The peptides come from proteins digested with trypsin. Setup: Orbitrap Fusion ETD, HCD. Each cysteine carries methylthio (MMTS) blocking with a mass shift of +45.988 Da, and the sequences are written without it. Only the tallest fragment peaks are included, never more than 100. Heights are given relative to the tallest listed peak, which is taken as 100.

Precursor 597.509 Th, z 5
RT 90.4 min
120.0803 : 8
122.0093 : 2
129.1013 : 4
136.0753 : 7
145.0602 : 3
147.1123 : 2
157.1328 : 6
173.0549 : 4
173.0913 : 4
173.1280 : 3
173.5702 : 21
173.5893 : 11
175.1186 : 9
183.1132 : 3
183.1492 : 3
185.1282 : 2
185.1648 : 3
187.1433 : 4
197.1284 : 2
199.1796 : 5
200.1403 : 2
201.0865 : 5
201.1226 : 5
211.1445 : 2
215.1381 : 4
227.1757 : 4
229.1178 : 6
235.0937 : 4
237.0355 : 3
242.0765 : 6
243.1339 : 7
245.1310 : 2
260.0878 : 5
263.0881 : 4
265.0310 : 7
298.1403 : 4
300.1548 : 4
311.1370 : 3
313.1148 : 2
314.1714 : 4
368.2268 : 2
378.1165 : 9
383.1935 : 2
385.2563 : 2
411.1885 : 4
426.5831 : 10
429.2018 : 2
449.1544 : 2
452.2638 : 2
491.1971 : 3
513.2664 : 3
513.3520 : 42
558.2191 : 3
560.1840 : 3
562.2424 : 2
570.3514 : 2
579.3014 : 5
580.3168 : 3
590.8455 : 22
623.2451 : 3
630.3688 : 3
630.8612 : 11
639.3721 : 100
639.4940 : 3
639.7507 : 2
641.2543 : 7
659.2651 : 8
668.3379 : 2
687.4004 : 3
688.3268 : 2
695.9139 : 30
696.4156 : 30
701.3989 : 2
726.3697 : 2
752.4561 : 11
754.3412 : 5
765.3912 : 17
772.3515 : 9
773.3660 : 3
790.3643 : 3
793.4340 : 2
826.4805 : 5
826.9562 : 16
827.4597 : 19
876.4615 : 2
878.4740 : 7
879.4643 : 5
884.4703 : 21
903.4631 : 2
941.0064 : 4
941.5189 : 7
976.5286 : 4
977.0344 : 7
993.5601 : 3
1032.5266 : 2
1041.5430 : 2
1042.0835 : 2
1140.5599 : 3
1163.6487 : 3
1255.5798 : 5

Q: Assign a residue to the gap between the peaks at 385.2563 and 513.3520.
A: Difference 128.0957, in line with lysine (K) (residue mass 128.0950).

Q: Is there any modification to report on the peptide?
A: No, none to report.

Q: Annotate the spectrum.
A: y1 +R (175.12) | y3 +PL (385.26) | y4 +K (513.35) | y7 +PTD (826.48) | y10(2+) +PTR (590.85) | y11(2+) +P (639.37) | y11(3+) (426.58) | y12(2+) +L (695.91) | y13(2+) +I (752.46) | y14(2+) +C (826.96) | y15(2+) +D (884.47) | y16(2+) +L (941.01) | y17(2+) +A (976.53) | b2 +DG (173.05) | b3 +S (260.09) | b9 (790.36) | y3-NH3 (368.23) | y10-NH3 (1163.65) | y11-H2O(2+) (630.37) | y11-NH3(2+) (630.86) | y12-NH3(2+) (687.40) | b3-H2O (242.08) | b4-H2O (313.11) | b7-H2O (558.22) | b8-H2O (659.27) | b9-H2O (772.35) | a2 (145.06) | internal AL-CO (157.13) | internal EA-CO (173.09) | internal LP-CO (183.15) | internal AL (185.13) | internal TL-CO (187.14) | internal TL-H2O (197.13) | internal LL-CO (199.18) | internal EA (201.09) | internal LD-CO (201.12) | internal LP (211.14) | internal TL (215.14) | internal LL (227.18) | internal LD (229.12) | internal CI-CO (235.09) | internal DC-CO (237.04) | internal LE (243.13) | internal CI (263.09) | internal DC (265.03) | internal ALD (300.15) | internal LEA (314.17) | internal LDC (378.12) | internal EALD (429.20) | internal ALDC (449.15) | internal PPTR (452.26) | internal LDCI (491.20) | internal PTRPTD (668.34) | y12(2+) 13C (696.42) | y14(2+) 13C (827.46) | y17(2+) 13C (977.03)

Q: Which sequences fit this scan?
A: DGSASGTTLLEALDCILPPTRPTDKPLR, 0.99

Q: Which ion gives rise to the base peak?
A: The signal at m/z 639.3721 corresponds to y11(2+), namely the last 11 residues (PPTRPTDKPLR), charge 2+.

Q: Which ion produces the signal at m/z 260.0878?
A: m/z 260.0878 corresponds to b3, i.e. the first 3 residues (DGS), charge 1+.

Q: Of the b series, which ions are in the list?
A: b2, b3 and b9.

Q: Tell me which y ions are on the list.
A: y1, y3, y4, y7, y10, y11, y12, y13, y14, y15, y16 and y17.